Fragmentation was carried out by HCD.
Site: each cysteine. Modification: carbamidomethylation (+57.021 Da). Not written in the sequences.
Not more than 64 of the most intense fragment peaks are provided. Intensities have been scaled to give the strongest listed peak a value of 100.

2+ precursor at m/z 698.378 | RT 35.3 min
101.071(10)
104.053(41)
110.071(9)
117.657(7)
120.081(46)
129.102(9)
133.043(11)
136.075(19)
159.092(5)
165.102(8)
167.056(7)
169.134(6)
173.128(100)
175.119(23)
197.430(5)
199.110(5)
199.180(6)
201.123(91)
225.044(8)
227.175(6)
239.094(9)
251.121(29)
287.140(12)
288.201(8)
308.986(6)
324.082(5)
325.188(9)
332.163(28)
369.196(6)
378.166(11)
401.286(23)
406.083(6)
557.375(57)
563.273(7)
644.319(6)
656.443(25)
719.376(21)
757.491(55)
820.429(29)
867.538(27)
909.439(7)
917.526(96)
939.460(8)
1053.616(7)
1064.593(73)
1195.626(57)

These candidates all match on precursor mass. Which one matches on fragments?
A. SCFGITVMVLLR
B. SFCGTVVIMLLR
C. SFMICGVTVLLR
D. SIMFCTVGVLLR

D, which is SIMFCTVGVLLR.

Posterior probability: 0.99
Labelled peaks:
104.053,imm(M)
120.081,imm(F)
133.043,imm(C(cam))
173.128,a2
175.119,y1
199.180,internal LL-CO
201.123,b2
227.175,internal LL
288.201,y2
332.163,b3
401.286,y3
557.375,y5
656.443,y6
757.491,y7
917.526,y8
1064.593,y9
1195.626,y10